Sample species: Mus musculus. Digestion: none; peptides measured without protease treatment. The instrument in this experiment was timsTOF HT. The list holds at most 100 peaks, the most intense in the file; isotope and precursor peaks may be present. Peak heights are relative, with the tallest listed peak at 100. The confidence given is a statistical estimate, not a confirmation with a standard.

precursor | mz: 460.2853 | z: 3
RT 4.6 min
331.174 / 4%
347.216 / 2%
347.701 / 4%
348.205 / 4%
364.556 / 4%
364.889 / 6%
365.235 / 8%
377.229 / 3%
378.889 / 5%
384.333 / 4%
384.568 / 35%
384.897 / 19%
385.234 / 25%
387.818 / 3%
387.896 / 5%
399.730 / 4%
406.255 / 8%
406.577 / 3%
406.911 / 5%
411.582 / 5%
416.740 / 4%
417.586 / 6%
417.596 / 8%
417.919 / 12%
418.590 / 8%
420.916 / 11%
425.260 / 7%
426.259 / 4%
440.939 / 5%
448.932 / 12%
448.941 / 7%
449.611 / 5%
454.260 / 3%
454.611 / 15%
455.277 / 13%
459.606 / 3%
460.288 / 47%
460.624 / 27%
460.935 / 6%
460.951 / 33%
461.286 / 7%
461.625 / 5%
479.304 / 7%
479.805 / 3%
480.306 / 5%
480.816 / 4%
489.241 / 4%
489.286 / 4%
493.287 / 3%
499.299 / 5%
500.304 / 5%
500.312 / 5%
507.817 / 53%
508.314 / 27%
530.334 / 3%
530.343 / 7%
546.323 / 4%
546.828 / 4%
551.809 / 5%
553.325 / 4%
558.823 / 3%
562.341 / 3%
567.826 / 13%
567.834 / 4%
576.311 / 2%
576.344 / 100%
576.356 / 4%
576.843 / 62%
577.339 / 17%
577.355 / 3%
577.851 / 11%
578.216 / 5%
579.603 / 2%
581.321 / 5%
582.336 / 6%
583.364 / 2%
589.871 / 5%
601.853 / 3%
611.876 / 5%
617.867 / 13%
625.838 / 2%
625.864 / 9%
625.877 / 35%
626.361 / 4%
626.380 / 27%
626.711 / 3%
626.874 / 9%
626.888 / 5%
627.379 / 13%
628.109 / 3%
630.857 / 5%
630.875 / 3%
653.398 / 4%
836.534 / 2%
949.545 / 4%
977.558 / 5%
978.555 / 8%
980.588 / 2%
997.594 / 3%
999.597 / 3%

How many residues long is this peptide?
The peptide is 13 residues long.

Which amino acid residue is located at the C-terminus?
Arginine [R].

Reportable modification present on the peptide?
No, none.

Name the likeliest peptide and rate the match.
KVHGSLARAGKVR, 0.99

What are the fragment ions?
347.22 -> b3-H2O; 348.21 -> b3-NH3; 365.24 -> b3; 384.57 -> y11 3+; 416.74 -> b8-NH3 2+; 417.59 -> y12 3+; 425.26 -> b8 2+; 454.61 -> prec-NH3 3+; 460.29 -> prec 3+; 460.62 -> prec 3+ iso1; 479.30 -> y9 2+; 479.81 -> y9 2+ iso1; 489.29 -> b10 2+; 499.30 -> y10-NH3 2+; 507.82 -> y10 2+; 508.31 -> y10 2+ iso1; 530.34 -> y5; 553.33 -> b11 2+; 567.83 -> y11-NH3 2+; 576.34 -> y11 2+; 576.84 -> y11 2+ iso1; 577.34 -> y11 2+ iso2; 625.88 -> y12 2+; 626.38 -> y12 2+ iso1; 977.56 -> b10; 997.59 -> y10-NH3